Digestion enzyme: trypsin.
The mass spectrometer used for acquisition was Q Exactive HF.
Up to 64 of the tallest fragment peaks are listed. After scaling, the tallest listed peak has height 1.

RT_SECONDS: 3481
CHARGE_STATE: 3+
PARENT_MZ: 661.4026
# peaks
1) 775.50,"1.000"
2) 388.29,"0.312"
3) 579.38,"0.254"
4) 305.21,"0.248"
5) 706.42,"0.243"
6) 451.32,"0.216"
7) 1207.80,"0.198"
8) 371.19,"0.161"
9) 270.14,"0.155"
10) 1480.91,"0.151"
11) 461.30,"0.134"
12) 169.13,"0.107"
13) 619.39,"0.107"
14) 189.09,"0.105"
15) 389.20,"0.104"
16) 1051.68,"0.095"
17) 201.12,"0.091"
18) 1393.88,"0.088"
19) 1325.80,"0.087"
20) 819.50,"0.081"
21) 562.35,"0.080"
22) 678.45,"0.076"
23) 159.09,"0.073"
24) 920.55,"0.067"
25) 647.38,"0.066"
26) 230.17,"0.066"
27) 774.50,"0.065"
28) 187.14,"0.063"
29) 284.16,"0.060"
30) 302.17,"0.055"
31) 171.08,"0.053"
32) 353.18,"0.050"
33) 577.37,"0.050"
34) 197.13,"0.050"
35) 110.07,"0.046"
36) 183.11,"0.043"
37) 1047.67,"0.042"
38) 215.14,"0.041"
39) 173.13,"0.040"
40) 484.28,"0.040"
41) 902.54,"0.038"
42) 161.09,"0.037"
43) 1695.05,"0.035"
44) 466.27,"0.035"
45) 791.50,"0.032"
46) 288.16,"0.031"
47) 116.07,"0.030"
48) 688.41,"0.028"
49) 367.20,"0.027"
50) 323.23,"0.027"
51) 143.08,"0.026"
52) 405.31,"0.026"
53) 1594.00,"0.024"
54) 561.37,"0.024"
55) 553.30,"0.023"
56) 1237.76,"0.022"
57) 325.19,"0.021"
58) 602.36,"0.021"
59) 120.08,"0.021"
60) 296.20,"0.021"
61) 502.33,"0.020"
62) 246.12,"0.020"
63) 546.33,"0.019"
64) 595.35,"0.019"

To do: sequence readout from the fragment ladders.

Precursor: m/z 661.4026; charge: 3+; neutral mass: 1981.186 Da.

y ions read from the C-terminal end; the starting point is water plus a proton (19.018):
y1 451.32: +432.30 = K(+304.21)
y2 579.38: +128.06 = Q
y3 678.45: +99.07 = V
y4 775.50: +97.05 = P
y5 1207.80: +432.30 = K(+304.21)
y6 1393.88: +186.08 = W
y7 1480.91: +87.03 = S
y8 1594.00: +113.09 = L/I
y9 1695.05: +101.05 = T
Intact peptide (MH+) less the final y ion: 287.14 = a gap consistent with M + R, or T + W

The b ladder begins at 1.007 (a proton) and is read from the N-terminus:
b2 189.09: +188.08 = a gap consistent with S + T
b3 288.16: +99.07 = V
b4 389.20: +101.04 = T

Putting the steps together: <188.08>VTLSWK[+304.2071]PVQK[+304.2071]. This is not a full sequence. Mass does not tell L from I, so L stands for either.

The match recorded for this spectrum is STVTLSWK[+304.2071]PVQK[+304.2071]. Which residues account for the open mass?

ST accounts for the 188.08 gap (calc. 188.080).
Calculated mass 1981.186 Da; observed 1981.186 Da.

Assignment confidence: high, 99%
Fragment annotation: 159.09 [immonium W] | 161.09 [a2] | 169.13 [int. PV-CO] | 171.08 [b2-H2O] | 173.13 [int. TV-CO] | 183.11 [int. TV-H2O] | 187.14 [int. TL-CO] | 189.09 [b2] | 197.13 [int. PV] | 201.12 [int. TV] | 215.14 [int. TL] | 270.14 [b3-H2O] | 284.16 [int. TVT-H2O] | 288.16 [b3] | 302.17 [int. TVT] | 305.21 [cleaved tag] | 325.19 [int. PVQ] | 371.19 [b4-H2O] | 389.20 [b4] | 451.32 [y1] | 484.28 [b5-H2O] | 561.37 [y2-H2O] | 562.35 [y2-NH3] | 579.38 [y2] | 595.35 [b8-H2O²⁺] | 619.39 [int. WK[+304.2071]] | 678.45 [y3] | 688.41 [int. SWK[+304.2071]-H2O] | 706.42 [int. SWK[+304.2071]] | 775.50 [y4] | 819.50 [int. LSWK[+304.2071]] | 1207.80 [y5] | 1393.88 [y6] | 1480.91 [y7] | 1594.00 [y8] | 1695.05 [y9]